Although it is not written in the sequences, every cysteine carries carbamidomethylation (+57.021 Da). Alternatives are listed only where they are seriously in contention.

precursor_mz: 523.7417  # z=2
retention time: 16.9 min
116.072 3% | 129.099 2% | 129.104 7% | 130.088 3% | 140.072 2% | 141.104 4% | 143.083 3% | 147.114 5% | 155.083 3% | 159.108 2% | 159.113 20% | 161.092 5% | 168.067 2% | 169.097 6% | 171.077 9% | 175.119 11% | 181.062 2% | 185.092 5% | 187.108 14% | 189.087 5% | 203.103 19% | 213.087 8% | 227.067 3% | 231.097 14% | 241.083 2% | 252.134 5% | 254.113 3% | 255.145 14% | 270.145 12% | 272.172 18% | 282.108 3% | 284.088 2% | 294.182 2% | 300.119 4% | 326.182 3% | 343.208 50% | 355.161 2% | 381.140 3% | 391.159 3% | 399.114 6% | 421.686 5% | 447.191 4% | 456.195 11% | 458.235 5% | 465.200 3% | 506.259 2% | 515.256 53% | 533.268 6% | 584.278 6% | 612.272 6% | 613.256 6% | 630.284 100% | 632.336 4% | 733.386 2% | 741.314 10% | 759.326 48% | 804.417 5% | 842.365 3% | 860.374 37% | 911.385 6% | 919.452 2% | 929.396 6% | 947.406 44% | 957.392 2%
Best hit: VSTEN[Deamidated]GDAPR
Estimated probability: 0.99
Also possible: none
PTMs: deamidation on N5
Formula: C41H67N13O19
Theoretical neutral mass: 1045.4676 Da
Matched intensity: 80%
Protein match: Brefeldin A-inhibited guanine nucleotide-exchange protein 2 (ARFGEF2, Q9Y6D5)
Location: 263-272
Peak identities:
116.072 3% ? | 129.099 2% ? | 129.104 7% ? | 130.088 3% ? | 140.072 2% ? | 141.104 4% ? | 143.083 3% ? | 147.114 5% ? | 155.083 3% ? | 159.108 2% ? | 159.113 20% a2 | 161.092 5% int ST-CO | 168.067 2% ? | 169.097 6% b2-H2O | 171.077 9% int ST-H2O | 175.119 11% y1 | 181.062 2% ? | 185.092 5% ? | 187.108 14% b2 | 189.087 5% int ST | 203.103 19% int TE-CO | 213.087 8% int TE-H2O | 227.067 3% ? | 231.097 14% int TE | 241.083 2% ? | 252.134 5% ? | 254.113 3% ? | 255.145 14% y2-NH3 | 270.145 12% b3-H2O | 272.172 18% y2 | 282.108 3% ? | 284.088 2% ? | 294.182 2% ? | 300.119 4% ? | 326.182 3% y3-NH3 | 343.208 50% y3 | 355.161 2% ? | 381.140 3% ? | 391.159 3% ? | 399.114 6% ? | 421.686 5% y8-H2O^2 | 447.191 4% ? | 456.195 11% ? | 458.235 5% y4 | 465.200 3% y9-H2O^2 | 506.259 2% ? | 515.256 53% y5 | 533.268 6% ? | 584.278 6% ? | 612.272 6% y6-H2O | 613.256 6% y6-NH3 | 630.284 100% y6 | 632.336 4% ? | 733.386 2% ? | 741.314 10% y7-H2O | 759.326 48% y7 | 804.417 5% ? | 842.365 3% y8-H2O | 860.374 37% y8 | 911.385 6% ? | 919.452 2% ? | 929.396 6% y9-H2O | 947.406 44% y9 | 957.392 2% ?

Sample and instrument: The sample was obtained from Homo sapiens. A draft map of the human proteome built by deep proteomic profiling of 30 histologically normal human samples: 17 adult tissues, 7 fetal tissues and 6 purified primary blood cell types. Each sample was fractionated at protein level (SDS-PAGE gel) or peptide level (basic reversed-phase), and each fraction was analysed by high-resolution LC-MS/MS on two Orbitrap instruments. Sample details: clinical group: histologically normal; time: adult; material: adrenal gland; extract: SDS-PAGE gel protein fractionation; method: gel fractionation, LTQ Orbitrap Elite; fraction: 05. Peptides were produced with trypsin as the protease. Peptide fragmentation: HCD.